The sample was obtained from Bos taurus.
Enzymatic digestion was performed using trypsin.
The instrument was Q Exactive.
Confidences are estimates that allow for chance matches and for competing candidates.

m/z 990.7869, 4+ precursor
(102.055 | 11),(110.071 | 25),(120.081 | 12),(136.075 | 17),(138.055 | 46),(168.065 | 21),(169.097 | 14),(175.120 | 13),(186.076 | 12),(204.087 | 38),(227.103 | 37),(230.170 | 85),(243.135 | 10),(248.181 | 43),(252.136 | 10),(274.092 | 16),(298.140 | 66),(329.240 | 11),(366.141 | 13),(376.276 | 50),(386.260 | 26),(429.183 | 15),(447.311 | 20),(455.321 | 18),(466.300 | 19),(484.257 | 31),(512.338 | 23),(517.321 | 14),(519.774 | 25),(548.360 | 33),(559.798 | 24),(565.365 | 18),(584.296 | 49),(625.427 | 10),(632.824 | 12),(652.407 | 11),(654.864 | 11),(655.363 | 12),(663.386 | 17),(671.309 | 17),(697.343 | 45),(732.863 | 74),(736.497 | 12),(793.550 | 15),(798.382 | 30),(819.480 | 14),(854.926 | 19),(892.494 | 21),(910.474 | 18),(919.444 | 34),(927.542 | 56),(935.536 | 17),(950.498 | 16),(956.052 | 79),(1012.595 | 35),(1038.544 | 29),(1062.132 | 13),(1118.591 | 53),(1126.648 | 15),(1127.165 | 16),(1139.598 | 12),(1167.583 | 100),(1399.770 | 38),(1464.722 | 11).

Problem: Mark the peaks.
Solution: y1 +K[TMT6plex] at 376.276, y2 +A at 447.311, y3 +T at 548.360, y4 +D at 663.386, y7 +GTE at 950.498, y9 +PA at 1118.591, y9(2+) at 559.798, y12 +PAL at 1399.770, y14(2+) +PK[TMT6plex] at 927.542, y15(2+) +G at 956.052, y16(2+) +L at 1012.595, y17(2+) +V at 1062.132, y18(2+) +E at 1126.648, b1 +[TMT6plex]-V at 329.240, b2 +H at 466.300, b3 +V at 565.365, b7(2+) at 484.257, b8 +A at 1038.544, b8(2+) at 519.774, b9 +E at 1167.583, b9(2+) at 584.296, b10(2+) +P at 632.824, b11(2+) +E at 697.343, b12 +A at 1464.722, b12(2+) at 732.863, b13(2+) +M at 798.382, b14(2+) +L at 854.926, b15(2+) +E at 919.444, a9 at 1139.598, PA internal at 169.097, EP internal at 227.103, LE internal at 243.135, AEP internal at 298.140, PEAM internal at 429.183, PK[TMT6plex] internal at 455.321, GPK[TMT6plex] internal at 512.338, LGPK[TMT6plex] internal at 625.427, PEAMLE internal at 671.309, PK[TMT6plex]PAL internal at 736.497, Imm-E at 102.055, Imm-H at 110.071, intact tag at 230.170

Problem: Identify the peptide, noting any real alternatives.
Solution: [TMT6plex]-VHVSEEGAEPEAMLEVLGPK[TMT6plex]PALPAGTEDTAK[TMT6plex]
Estimated confidence: 99%

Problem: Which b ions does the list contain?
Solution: b1, b2, b3, b7, b8, b9, b10, b11, b12, b13, b14 and b15.